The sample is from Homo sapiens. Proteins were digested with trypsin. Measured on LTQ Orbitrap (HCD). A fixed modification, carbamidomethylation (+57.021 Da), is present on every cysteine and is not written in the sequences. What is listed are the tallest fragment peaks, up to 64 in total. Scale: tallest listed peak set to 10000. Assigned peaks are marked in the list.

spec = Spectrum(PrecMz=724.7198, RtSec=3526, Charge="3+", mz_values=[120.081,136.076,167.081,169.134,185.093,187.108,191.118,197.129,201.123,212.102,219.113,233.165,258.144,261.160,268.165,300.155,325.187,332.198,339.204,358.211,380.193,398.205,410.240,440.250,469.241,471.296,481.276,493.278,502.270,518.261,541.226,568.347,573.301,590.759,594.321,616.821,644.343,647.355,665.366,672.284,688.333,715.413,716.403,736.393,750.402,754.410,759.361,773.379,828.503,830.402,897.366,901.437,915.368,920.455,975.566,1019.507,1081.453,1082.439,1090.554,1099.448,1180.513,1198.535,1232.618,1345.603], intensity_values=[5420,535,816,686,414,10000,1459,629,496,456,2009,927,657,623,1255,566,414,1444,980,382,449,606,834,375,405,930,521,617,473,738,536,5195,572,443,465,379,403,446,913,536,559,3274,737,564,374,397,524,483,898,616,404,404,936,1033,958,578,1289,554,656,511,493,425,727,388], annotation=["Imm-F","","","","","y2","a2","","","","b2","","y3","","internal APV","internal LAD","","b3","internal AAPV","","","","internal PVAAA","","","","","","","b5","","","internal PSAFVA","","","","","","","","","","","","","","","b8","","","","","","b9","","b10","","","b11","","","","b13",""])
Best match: AFLADPSAFVAAAPVAAATTAAPA (90%)
PTMs: none
Matched intensity: 46%
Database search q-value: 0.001
Protein: Large ribosomal subunit protein uL10 (RPLP0, P05388)
Species: Homo sapiens
Measured neutral mass: 2171.138 Da
Cleavage: one end was not made by the enzyme